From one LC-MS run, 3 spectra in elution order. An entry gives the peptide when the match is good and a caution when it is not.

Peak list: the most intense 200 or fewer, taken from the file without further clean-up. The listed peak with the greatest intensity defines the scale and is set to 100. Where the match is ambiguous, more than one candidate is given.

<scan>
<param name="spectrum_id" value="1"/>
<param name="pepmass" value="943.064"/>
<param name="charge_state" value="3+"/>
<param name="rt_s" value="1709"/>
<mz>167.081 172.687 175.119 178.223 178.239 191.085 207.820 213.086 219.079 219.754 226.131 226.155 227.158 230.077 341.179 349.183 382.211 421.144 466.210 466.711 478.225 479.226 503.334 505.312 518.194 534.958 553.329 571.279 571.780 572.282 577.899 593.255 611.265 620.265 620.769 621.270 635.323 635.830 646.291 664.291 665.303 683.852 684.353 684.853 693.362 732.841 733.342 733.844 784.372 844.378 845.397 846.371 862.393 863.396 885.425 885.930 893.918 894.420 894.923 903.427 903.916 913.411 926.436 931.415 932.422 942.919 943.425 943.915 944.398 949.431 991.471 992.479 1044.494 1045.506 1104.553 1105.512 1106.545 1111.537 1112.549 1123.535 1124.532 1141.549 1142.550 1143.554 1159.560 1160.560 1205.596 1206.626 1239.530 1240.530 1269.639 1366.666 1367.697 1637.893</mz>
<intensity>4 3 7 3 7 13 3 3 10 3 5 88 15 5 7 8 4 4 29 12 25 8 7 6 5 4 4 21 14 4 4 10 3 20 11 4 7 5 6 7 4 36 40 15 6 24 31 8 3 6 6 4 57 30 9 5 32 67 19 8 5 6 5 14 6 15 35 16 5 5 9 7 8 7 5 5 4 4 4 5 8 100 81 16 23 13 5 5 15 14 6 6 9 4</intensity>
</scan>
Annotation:
mz,ion
175.119,y1+
349.183,y3+
478.225,y4+
593.255,y5+
664.291,y6+
862.393,y8+
1239.530,y11+
620.265,y11++
732.841,y13++
844.378,y8-H2O+
931.415,y9-H3PO4+
466.210,y9-H3PO4++
1044.494,y10-H3PO4+
1141.549,y11-H3PO4+
571.279,y11-H3PO4++
611.265,y11-H2O++
1269.639,y12-H3PO4+
635.323,y12-H3PO4++
683.852,y13-H3PO4++
893.918,y17-H3PO4++
191.085,int SM-CO
213.086,int DP
219.079,int SM
226.155,int PK
227.158,int PK 13C
466.711,y9-H3PO4++ 13C
479.226,y4+ 13C
571.780,y11-H3PO4++ 13C
572.282,y11-H3PO4++ 13C2
620.769,y11++ 13C
621.270,y11++ 13C2
635.830,y12-H3PO4++ 13C
684.353,y13-H3PO4++ 13C
684.853,y13-H3PO4++ 13C2
733.342,y13++ 13C
733.844,y13++ 13C2
863.396,y8+ 13C
894.420,y17-H3PO4++ 13C
894.923,y17-H3PO4++ 13C2
932.422,y9-H3PO4+ 13C
1045.506,y10-H3PO4+ 13C
1142.550,y11-H3PO4+ 13C
1143.554,y11-H3PO4+ 13C2
1240.530,y11+ 13C
Peptide matches:
#1 T[+79.9663]AKM[+15.9949]MQRSMSDPKPLS[+79.9663]PTADESSR	0.35
#2 T[+79.9663]AKMM[+15.9949]QRSMSDPKPLS[+79.9663]PTADESSR	0.35
#3 T[+79.9663]AKMMQRSM[+15.9949]SDPKPLS[+79.9663]PTADESSR	0.10
#4 anything else	0.20
Measured neutral mass: 2826.170 Da

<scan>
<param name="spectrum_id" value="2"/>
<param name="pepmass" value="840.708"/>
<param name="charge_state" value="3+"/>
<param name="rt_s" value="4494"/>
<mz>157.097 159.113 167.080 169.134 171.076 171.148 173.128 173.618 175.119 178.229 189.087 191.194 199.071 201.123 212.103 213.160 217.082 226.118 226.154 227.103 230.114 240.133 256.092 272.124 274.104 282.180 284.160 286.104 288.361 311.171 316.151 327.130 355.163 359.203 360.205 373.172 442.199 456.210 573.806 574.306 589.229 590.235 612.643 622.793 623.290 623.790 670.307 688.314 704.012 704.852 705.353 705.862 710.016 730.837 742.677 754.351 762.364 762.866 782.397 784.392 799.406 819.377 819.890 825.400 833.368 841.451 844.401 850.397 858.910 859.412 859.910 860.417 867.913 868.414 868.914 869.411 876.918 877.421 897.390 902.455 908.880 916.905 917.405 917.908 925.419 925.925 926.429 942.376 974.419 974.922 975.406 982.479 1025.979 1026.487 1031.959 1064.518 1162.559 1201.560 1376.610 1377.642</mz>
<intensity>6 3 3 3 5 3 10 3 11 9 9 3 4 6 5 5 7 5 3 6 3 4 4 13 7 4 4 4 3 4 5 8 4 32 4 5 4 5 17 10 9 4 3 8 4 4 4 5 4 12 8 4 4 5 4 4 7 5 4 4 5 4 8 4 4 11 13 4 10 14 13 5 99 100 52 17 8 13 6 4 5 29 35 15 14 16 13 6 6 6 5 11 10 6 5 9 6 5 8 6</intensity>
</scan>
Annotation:
mz,ion
175.119,y1+
359.203,y3+
897.390,y8+
622.793,y11++
916.905,y16++
974.419,y17++
157.097,b2+
272.124,b3+
373.172,b4+
688.314,b7+
799.406,y8-H3PO4+
573.806,y11-H3PO4++
704.852,y13-H3PO4++
762.364,y14-H3PO4++
819.377,y15-H3PO4++
867.913,y16-H3PO4++
925.419,y17-H3PO4++
355.163,b4-H2O+
442.199,b5-H2O+
670.307,b7-H2O+
171.076,int TS-H2O
173.128,int SL-CO
189.087,int TS
199.071,int DT-H2O
201.123,int SL
212.103,int PN
217.082,int DT
256.092,int GDT-H2O
274.104,int GDT
316.151,int SLD
327.130,int DPN
589.229,int PNDFD
360.205,y3+ 13C
574.306,y11-H3PO4++ 13C
590.235,int PNDFD 13C
623.290,y11++ 13C
623.790,y11++ 13C2
705.353,y13-H3PO4++ 13C
762.866,y14-H3PO4++ 13C
868.414,y16-H3PO4++ 13C
868.914,y16-H3PO4++ 13C2
869.411,y16-H3PO4++ 13C3
917.405,y16++ 13C
917.908,y16++ 13C2
925.925,y17-H3PO4++ 13C
926.429,y17-H3PO4++ 13C2
974.922,y17++ 13C
Peptide matches:
#1 VGDTSLDPNDFDFTVTGRGS[+79.9663]PSR	0.90
#2 VGDTSLDPNDFDFTVT[+79.9663]GRGSPSR	0.05
Share of listed intensity explained: 68%
From protein: Methyl-CpG-binding protein 2 (Mecp2, Q9Z2D6)
Measured neutral mass: 2519.102 Da

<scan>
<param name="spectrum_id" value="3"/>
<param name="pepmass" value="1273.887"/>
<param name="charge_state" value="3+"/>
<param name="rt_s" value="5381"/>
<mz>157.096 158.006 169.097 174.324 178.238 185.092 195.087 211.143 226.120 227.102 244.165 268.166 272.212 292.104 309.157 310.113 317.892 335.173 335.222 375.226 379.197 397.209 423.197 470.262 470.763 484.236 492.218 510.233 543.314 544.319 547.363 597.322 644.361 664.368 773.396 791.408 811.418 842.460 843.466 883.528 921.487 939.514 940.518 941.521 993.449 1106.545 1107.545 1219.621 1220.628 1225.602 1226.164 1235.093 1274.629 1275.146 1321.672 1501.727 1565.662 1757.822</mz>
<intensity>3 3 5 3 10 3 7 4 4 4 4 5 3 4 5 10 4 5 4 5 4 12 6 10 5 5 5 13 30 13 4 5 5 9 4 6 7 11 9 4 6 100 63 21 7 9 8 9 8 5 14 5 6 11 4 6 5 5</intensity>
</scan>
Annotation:
mz,ion
375.226,y3+
543.314,y5+
644.361,y6+
842.460,y8+
939.514,y9+
470.262,y9++
195.087,b2+
310.113,b3+
423.197,b4+
510.233,b5+
791.408,b8+
993.449,b10+
1106.545,b11+
1219.621,b12+
921.487,y9-H2O+
292.104,b3-H2O+
492.218,b5-H2O+
773.396,b8-H2O+
157.096,int SP-CO
169.097,int PA
185.092,int SP
211.143,int PL
268.166,int PAV
397.209,int PPTT
484.236,int PLASD
597.322,int PLASDI
470.763,y9++ 13C
544.319,y5+ 13C
843.466,y8+ 13C
940.518,y9+ 13C
941.521,y9+ 13C2
1107.545,b11+ 13C
1220.628,b12+ 13C
Peptide matches:
#1 GHDLSPLASDILTNTS[+79.9663]GS[+79.9663]M[+15.9949]DEGDDYLPPTTPAVEK	0.15
#2 GHDLSPLASDILTNTS[+79.9663]GSM[+15.9949]DEGDDY[+79.9663]LPPTTPAVEK	0.10
#3 GHDLSPLASDILTNTSGS[+79.9663]M[+15.9949]DEGDDY[+79.9663]LPPTTPAVEK	0.10
#4 GHDLSPLASDILTNT[+79.9663]SGS[+79.9663]M[+15.9949]DEGDDYLPPTTPAVEK	0.10
#5 anything else	0.55
Measured neutral mass: 3818.639 Da

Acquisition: The sample was obtained from Mus musculus. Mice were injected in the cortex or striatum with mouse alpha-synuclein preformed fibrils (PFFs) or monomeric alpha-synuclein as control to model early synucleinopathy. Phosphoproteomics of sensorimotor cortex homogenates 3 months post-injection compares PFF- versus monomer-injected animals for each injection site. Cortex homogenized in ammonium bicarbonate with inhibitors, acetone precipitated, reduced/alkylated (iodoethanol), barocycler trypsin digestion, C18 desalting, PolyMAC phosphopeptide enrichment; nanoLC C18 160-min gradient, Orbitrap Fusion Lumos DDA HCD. Sample conditions: strain: C57; material: sensorimotor cortex homogenate; treatment: monomeric alpha-synuclein (control); time: 3 months post-injection; extract: phosphopeptide enrichment (PolyMAC). For digestion, trypsin was used. The mass spectrometer used was Orbitrap Fusion Lumos, with HCD as the fragmentation method.